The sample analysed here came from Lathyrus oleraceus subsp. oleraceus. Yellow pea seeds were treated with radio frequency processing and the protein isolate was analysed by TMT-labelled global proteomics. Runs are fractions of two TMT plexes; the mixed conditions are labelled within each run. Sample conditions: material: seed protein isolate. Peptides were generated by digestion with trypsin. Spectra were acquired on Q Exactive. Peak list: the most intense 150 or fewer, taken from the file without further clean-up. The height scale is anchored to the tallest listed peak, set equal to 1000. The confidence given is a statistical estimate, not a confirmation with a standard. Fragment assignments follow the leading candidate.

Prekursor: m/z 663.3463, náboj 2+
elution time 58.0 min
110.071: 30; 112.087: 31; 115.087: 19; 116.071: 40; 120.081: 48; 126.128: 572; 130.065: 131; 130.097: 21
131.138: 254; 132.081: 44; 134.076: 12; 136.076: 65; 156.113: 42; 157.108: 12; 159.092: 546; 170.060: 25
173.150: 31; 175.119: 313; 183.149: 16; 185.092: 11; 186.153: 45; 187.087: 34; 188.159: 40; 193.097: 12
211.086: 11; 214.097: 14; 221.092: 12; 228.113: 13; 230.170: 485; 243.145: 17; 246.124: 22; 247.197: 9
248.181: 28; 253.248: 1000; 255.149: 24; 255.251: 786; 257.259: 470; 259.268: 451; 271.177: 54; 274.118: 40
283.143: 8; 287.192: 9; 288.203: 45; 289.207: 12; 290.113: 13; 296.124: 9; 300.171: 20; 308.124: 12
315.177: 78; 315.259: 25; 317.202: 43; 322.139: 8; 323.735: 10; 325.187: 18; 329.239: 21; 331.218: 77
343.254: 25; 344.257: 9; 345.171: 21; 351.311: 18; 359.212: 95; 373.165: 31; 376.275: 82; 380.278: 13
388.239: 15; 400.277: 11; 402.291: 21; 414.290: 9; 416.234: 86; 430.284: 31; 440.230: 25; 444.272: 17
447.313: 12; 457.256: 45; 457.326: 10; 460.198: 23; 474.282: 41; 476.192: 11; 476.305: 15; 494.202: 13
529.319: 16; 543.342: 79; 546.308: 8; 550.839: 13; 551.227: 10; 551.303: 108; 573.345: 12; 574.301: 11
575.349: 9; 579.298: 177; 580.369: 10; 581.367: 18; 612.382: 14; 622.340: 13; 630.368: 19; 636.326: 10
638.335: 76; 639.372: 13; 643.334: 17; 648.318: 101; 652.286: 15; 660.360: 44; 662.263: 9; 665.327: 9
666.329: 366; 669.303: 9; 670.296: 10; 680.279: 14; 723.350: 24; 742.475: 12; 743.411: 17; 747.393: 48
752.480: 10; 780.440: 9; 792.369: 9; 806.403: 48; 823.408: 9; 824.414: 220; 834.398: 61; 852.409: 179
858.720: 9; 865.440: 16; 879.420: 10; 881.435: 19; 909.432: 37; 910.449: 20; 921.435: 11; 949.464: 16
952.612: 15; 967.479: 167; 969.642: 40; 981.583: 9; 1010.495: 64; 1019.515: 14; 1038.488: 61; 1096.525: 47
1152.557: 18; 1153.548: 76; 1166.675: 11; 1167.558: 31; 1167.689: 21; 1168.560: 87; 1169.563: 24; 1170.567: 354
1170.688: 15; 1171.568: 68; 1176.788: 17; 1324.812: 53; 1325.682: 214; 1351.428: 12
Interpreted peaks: 112.087 [R-NH3 immonium], 126.128 [tag reporter], 131.138 [tag reporter], 136.076 [Y immonium], 157.108 [y1-H2O], 159.092 [W immonium], 175.119 [y1], 230.170 [tag ion], 271.177 [y2-NH3], 288.203 [y2], 289.207 [y2 13C], 290.113 [int(GYS-H2O)], 308.124 [int(GYS)], 331.218 [a1], 359.212 [b1], 388.239 [a2], 416.234 [b2], 457.256 [y3-NH3], 460.198 [int(SWW)], 474.282 [y3], 494.202 [int(GYSW)], 551.303 [a3], 579.298 [b3], 638.335 [a4], 643.334 [y4-NH3], 648.318 [b4-H2O], 660.360 [y4], 666.329 [b4], 747.393 [y5], 824.414 [a5], 834.398 [b5-H2O], 852.409 [b5], 910.449 [y6], 949.464 [y7-H2O], 967.479 [y7], 1010.495 [a6], 1038.488 [b6], 1325.682 [parent]
ID: [TMT6plex]-EGYSWWIR - 99%
Formula: C61[13C]4H89N14[15N]O15
Precursor error: +1.0 ppm
Matched intensity: 46%
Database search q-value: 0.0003
From protein: 4-alpha-glucanotransferase (KIW84_052095, A0A9D5ABI3)
Residues: 347-354
Species: Pisum sativum
Observed mass: 1324.678 Da
Residues the ladder does not order: none